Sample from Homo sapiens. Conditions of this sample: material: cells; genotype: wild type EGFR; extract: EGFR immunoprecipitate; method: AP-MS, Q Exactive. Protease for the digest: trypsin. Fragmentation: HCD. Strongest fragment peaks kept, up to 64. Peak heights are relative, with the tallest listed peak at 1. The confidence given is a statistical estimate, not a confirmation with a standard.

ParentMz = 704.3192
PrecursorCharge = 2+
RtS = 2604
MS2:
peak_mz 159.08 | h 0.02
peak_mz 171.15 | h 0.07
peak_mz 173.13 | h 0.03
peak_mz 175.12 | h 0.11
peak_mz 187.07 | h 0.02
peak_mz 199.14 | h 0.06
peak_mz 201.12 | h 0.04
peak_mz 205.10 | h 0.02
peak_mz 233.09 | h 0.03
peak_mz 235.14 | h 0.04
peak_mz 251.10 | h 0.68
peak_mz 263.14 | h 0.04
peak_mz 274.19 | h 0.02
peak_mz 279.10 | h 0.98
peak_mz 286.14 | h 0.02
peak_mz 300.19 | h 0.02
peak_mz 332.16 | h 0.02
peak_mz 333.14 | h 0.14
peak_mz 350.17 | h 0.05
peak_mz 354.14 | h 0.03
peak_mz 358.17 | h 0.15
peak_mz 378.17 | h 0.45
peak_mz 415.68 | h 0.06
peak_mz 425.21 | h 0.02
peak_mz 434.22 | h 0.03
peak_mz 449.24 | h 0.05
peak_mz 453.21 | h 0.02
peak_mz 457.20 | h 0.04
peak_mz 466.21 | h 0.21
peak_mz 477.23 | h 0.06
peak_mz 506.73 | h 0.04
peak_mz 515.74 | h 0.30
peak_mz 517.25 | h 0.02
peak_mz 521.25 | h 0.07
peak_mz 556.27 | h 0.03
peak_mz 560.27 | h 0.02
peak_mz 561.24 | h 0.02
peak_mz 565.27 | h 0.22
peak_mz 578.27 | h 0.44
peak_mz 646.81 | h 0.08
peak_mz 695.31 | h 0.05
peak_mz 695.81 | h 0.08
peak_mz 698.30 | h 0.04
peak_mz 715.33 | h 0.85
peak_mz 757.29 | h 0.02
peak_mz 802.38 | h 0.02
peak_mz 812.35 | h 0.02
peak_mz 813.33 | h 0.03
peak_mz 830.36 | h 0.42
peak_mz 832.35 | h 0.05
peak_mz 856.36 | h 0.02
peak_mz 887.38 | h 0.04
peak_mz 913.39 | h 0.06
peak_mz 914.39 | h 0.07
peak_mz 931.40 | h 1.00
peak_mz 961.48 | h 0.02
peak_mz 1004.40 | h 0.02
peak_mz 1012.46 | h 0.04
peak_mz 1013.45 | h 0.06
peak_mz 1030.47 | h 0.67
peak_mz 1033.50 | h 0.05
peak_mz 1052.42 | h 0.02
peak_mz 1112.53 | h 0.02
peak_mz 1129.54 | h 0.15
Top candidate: N[+0.9840]YVVTDHGSC[+57.0215]VR
Probability: 99%
PTMs: deamidation on N1 and carbamidomethylation on C10
Elemental formula: C58H90N18O21S
Precursor mass error: -0.7 ppm
Share of listed intensity explained: 83%
Backbone bonds with an ion: 9 of 11
Protein's organism: Homo sapiens
Stretches of unproven order: T5-D6, H7-G8
Matched peaks: y8 = 931.40, b2 = 279.10, y6 = 715.33, a2 = 251.10, y9 = 1030.47, b3 = 378.17, y9++ = 515.74, y10++ = 565.27, y8++ = 466.21, y10 = 1129.54, y6++ = 358.17, y1 = 175.12, y11++ = 646.81, p-NH3++ = 695.81, internal VV-CO = 171.15, y4 = 521.25, y8-NH3 = 914.39, b4 = 477.23, y8-H2O = 913.39, internal VV = 199.14, y9-NH3 = 1013.45, a3 = 350.17, p-H2O++ = 695.31, a4 = 449.24, internal YV-CO = 235.14, y9-H2O = 1012.46, internal YV = 263.14, b8 = 887.38, y9-H2O++ = 506.73, internal VT = 201.12, y6-NH3 = 698.30, y8-H2O++ = 457.20, y10-H2O++ = 556.27, internal VT-CO = 173.13, b7-NH3 = 813.33, y3 = 434.22, internal TDH = 354.14, y2 = 274.19, b5-H2O = 560.27, internal VVT = 300.19, y5-NH3 = 561.24, internal VTDH = 453.21